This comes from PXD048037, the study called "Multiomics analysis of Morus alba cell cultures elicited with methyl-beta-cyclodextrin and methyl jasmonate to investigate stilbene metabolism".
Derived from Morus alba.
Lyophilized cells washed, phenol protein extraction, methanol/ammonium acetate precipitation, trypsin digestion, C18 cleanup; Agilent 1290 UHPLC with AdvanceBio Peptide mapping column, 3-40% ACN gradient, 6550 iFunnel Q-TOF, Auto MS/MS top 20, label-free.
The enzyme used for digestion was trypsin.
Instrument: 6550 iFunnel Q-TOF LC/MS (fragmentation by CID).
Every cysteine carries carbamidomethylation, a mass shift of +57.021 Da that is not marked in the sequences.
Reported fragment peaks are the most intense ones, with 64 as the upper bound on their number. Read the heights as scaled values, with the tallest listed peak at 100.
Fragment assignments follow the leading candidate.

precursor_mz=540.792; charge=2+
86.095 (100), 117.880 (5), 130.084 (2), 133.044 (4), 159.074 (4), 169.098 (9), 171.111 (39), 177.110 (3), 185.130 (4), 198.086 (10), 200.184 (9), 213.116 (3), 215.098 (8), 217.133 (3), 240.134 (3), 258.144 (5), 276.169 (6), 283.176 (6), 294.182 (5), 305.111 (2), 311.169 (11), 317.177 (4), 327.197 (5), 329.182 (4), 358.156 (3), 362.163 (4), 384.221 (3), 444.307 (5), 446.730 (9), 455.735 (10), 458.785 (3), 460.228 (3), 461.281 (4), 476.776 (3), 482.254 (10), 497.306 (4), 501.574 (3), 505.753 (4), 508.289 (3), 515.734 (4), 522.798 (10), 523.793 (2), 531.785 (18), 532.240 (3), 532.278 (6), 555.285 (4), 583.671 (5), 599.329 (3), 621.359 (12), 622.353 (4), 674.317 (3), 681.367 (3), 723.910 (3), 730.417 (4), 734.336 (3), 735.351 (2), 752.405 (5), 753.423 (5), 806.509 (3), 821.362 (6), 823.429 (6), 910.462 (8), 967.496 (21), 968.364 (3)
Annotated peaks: 294.182 = y2 | 621.359 = y5 | 752.405 = y6 | 823.429 = y7 | 910.462 = y8 | 455.735 = y8^2 | 967.496 = y9 | 171.111 = b2 | 258.144 = b3 | 329.182 = b4 | 460.228 = b5 | 130.084 = y1-NH3 | 276.169 = y2-H2O | 446.730 = y8-H2O^2 | 240.134 = b3-H2O | 311.169 = b4-H2O | 555.285 = b6-H2O | 531.785 = prec-H2O^2 | 532.278 = prec-NH3^2 | 159.074 = int SA | 86.095 = immonium L/I
Shortlist:
1. IGSAMLDVFK: almost certain
Molecular formula: C49H81N11O14S
Theoretical neutral mass: 1079.5685 Da
Share of listed intensity explained: 60%
Bonds covered: 6 of 9